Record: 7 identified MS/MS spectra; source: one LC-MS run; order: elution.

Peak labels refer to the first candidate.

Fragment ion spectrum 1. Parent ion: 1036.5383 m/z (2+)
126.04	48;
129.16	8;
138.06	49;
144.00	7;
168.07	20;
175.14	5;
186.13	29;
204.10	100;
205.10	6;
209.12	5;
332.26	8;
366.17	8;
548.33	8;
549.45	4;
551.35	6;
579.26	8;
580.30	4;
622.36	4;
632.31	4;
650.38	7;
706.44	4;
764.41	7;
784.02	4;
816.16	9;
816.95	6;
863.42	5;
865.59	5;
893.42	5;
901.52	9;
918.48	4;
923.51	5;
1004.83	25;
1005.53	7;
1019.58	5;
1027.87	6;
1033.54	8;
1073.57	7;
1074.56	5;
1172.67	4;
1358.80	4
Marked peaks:
* 332.26 = y3
* 548.33 = y5
* 764.41 = y7
* 863.42 = y8
* 1073.57 = y10
* 816.16 = y15^2
* 865.59 = y16^2
* 579.26 = b6
* 650.38 = b7
* 129.16 = y1-H2O
* 632.31 = b7-H2O
* 551.35 = a6
* 622.36 = a7
* 549.45 = y5 isotope
* 580.30 = b6 isotope
* 1074.56 = y10 isotope
Interpretation: IGATVHAM[Oxidation]TTPLVTDSEGKK
Posterior probability: 90%
Alternative assignments: nothing close
Cleavages seen: 9 of 19
Stretches of unproven order: I1-T4, M8-T10, P11-L12, T14-D15, S16-E17, G18-K20

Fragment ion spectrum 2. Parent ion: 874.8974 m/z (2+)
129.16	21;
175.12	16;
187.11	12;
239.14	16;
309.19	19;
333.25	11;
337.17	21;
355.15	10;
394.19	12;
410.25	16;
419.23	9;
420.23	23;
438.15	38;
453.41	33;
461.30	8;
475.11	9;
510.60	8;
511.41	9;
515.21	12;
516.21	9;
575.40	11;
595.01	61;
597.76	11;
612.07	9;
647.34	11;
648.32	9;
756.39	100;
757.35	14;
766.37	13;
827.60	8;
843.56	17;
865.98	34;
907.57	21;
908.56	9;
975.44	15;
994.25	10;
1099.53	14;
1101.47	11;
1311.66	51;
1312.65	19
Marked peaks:
* 175.12 = y1
* 333.25 = y3
* 756.39 = y6
* 1099.53 = y9
* 1311.66 = y11
* 129.16 = b2
* 337.17 = b4
* 438.15 = b5
* 647.34 = y11-H2O^2
* 766.37 = y13-H2O^2
* 420.23 = b5-H2O
* 975.44 = b10-H2O
* 309.19 = a4
* 410.25 = a5
* 865.98 = p-H2O^2
* 757.35 = y6 isotope
* 1312.65 = y11 isotope
Interpretation: AGAHTPDVEDPYYGTR
Posterior probability: 90%
Alternative assignments: nothing close
Cleavages seen: 7 of 15
Stretches of unproven order: A1-G2, A3-H4, P6-D7, V8-D10, P11-Y13, G14-T15

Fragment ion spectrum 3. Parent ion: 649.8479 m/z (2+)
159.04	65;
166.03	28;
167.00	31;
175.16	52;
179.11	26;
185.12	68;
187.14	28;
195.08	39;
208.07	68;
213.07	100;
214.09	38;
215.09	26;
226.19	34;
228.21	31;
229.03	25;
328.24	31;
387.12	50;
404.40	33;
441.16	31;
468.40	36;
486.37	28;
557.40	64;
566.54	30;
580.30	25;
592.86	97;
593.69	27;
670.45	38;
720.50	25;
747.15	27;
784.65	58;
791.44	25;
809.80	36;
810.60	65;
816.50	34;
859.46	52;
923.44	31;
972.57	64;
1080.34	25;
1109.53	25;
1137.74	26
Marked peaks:
* 175.16 = y1
* 486.37 = y4
* 557.40 = y5
* 670.45 = y6
* 784.65 = y7
* 972.57 = y9
* 592.86 = y11^2
* 468.40 = y4-H2O
Interpretation: GGPDGMNLAVVLR
Posterior probability: 99%
Alternative assignments: nothing close
Cleavages seen: 7 of 12
Stretches of unproven order: P3-D4, G5-M6, V10-L12

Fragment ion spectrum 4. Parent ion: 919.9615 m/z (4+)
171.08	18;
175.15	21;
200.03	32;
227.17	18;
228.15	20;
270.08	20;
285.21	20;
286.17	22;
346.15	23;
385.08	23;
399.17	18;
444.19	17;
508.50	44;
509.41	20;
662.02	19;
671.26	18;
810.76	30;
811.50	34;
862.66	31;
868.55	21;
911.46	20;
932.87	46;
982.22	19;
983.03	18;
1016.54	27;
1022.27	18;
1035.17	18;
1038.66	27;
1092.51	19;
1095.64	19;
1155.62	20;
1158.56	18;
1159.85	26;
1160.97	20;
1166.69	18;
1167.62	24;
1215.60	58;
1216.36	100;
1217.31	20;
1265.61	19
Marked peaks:
* 175.15 = y1
* 1095.64 = y10
* 1166.69 = y11
* 1265.61 = y12
* 662.02 = y13^2
* 932.87 = y18^2
* 982.22 = y19^2
* 1038.66 = y20^2
* 1215.60 = y24^2
* 810.76 = y24^3
* 200.03 = b3
* 286.17 = y2-H2O
* 285.21 = a4
Interpretation: AGAIFVDETDEVPEGAIVVFSAHGVAPTVHQSAAER
Posterior probability: 90%
Alternative assignments: nothing close
Cleavages seen: 10 of 35
Stretches of unproven order: A1-A3, I4-V12, P13-A16, V19-H23, P27-E35

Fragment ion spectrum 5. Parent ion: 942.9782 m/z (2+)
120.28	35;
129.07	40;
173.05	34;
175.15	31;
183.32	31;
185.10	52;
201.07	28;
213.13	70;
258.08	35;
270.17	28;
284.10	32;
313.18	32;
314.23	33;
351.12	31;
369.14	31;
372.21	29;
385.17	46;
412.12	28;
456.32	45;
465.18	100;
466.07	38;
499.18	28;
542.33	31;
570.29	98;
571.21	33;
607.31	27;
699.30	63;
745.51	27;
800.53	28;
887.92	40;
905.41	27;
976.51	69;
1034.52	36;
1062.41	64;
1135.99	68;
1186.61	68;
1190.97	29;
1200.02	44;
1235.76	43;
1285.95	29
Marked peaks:
* 313.18 = y2
* 699.30 = y6
* 213.13 = b2
* 270.17 = b3
* 385.17 = b4
* 905.41 = b9
* 976.51 = b10
* 1186.61 = b12
* 607.31 = y11-H2O^2
* 185.10 = a2
Interpretation: VLGDVAVNHAPLPDSSFF
Posterior probability: 90%
Alternative assignments: nothing close
Cleavages seen: 7 of 17
Stretches of unproven order: V1-L2, V5-H9, P11-L12, P13-S16

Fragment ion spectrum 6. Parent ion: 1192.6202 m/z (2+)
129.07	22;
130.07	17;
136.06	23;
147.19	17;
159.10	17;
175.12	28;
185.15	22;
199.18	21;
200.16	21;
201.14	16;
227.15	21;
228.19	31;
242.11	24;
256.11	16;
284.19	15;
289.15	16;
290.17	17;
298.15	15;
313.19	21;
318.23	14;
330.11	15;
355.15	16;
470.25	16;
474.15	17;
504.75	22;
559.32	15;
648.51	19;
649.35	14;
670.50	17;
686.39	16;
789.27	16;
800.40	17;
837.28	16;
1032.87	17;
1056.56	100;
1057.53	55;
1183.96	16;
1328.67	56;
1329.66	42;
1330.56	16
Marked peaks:
* 175.12 = y1
* 1328.67 = y11
* 318.23 = b3
* 474.15 = b4
* 670.50 = b6
* 1056.56 = b10
* 648.51 = b13^2
* 789.27 = y5-NH3
* 290.17 = a3
* 800.40 = a8
* 159.10 = imm W
* 1057.53 = b10 isotope
* 1329.66 = y11 isotope
Interpretation: FGLRPVTGIDPAAVSPWWMQR
Posterior probability: 90%
Alternative assignments: nothing close
Cleavages seen: 6 of 20
Stretches of unproven order: F1-L3, P5-V6, T7-D10, P11-A13, V14-Q20

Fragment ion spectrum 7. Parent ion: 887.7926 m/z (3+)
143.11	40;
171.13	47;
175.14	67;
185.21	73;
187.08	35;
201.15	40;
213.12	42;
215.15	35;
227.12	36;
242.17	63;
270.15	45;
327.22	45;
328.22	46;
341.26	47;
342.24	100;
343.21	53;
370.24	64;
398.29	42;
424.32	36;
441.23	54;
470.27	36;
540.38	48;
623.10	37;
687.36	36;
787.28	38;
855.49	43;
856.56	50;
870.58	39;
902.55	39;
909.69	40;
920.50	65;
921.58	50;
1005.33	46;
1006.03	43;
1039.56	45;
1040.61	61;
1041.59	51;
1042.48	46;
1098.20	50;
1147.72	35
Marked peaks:
* 175.14 = y1
* 540.38 = y4
* 687.36 = y5
* 870.58 = y15^2
* 1005.33 = y18^2
* 1040.61 = y19^2
* 370.24 = b5
Interpretation: AGAGLVLAGLVADGETEVHDVFHIDR
Posterior probability: 90%
Alternative assignments: nothing close
Cleavages seen: 7 of 25
Stretches of unproven order: A1-L5, V6-L7, G9-V11, A12-V21, H23-D25

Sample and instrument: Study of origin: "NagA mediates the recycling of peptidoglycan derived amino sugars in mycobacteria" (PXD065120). The analysed material came from Mycolicibacterium smegmatis. Sample details: material: whole cells; medium: Middlebrook 7H9; time: mid-exponential phase (OD600 0.8); genotype: nagA deletion mutant. Peptides were generated by digestion with trypsin. Which instrument? Orbitrap Fusion. Low-resolution MS/MS; allow 0.5 m/z on fragment masses.